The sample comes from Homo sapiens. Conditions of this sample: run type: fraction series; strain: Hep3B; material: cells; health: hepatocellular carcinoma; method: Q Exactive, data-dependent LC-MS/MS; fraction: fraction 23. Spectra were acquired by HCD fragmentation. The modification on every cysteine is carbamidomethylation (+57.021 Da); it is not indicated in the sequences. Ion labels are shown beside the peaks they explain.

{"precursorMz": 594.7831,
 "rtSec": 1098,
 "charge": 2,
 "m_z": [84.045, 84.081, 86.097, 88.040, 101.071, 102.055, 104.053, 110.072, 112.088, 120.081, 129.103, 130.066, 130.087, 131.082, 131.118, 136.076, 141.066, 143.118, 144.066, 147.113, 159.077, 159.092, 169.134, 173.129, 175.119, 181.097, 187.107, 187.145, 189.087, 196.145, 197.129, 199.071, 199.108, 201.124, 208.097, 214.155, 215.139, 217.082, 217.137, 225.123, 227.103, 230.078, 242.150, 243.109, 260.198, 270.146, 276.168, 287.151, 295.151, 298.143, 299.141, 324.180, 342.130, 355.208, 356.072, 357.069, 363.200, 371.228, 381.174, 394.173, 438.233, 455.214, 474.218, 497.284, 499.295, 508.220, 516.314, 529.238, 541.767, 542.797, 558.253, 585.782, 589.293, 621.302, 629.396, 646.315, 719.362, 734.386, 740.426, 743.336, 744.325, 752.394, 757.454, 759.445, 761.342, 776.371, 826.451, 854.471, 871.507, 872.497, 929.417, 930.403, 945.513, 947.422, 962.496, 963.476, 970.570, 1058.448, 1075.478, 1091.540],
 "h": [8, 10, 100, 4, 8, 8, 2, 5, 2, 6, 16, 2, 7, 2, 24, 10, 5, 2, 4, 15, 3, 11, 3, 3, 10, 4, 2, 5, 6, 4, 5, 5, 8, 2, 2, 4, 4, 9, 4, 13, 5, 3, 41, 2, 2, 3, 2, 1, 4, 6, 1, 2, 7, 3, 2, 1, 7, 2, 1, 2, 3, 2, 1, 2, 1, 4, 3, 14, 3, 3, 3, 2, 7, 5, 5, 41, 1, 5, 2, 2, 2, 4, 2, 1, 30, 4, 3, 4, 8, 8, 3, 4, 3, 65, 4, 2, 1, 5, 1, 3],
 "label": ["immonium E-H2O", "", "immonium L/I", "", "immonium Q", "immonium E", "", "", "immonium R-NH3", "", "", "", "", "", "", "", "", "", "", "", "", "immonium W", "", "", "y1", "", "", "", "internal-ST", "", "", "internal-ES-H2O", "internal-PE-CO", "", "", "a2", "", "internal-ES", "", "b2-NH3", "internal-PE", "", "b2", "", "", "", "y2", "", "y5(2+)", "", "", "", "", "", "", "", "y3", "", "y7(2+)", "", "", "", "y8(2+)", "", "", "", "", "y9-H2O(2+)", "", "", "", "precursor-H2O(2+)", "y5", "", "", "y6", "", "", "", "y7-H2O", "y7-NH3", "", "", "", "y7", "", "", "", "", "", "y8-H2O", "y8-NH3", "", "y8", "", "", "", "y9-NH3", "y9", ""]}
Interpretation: IQWN(deam)GPESTR
Confidence in the match: 0.99
Modified residues: deamidation on N4 | Calculated monoisotopic mass: 1187.5571 Da | Mass error: -4.6 ppm | Backbone bonds with an ion: 8 of 9 | From protein: Villin-1 (VIL1, P09327) | Residues: 175-184 | Species: Homo sapiens